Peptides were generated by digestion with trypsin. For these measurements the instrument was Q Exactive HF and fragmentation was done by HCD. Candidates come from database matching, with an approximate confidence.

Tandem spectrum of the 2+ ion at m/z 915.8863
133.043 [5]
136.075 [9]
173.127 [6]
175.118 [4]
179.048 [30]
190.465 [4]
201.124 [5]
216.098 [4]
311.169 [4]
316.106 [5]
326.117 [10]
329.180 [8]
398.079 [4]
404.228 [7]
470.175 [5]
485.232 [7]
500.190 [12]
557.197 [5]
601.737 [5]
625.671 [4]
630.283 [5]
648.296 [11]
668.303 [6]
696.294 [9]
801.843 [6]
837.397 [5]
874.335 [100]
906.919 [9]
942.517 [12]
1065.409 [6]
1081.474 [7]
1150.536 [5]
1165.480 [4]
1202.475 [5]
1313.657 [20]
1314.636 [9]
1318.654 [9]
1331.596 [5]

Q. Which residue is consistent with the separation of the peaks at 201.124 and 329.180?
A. That is a gap of 128.056, so it matches glutamine (Q) (residue mass 128.059).

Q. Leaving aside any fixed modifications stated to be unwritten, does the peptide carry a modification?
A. Yes, the following: carbamidomethylation on C16.

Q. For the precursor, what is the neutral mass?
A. Mass (neutral) 1829.758 Da, computed as (m/z − 1.00728) × 2.

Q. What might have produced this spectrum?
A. SIQSSYYQPGYSSGFC(+57.02)
Certainty: very strong
Other possibilities: none close

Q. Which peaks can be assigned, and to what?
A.
ion	m/z
imm. C(cam)	133.043
imm. Y	136.075
a2	173.127
y1	179.048
b2	201.124
internal QS	216.098
b3-H2O	311.169
y2	326.117
b3	329.180
y4	470.175
b5-H2O	485.232
y5	557.197
b6-H2O	648.296
y8	874.335
y10	1165.480

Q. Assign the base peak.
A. m/z 874.335, ion y8, the last 8 residues (PGYSSGFC), charge 1+.

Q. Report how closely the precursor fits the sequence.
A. Error in ppm: +0.8 (calculated m/z 915.8856).

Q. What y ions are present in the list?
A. y1, y2, y4, y5, y8 and y10.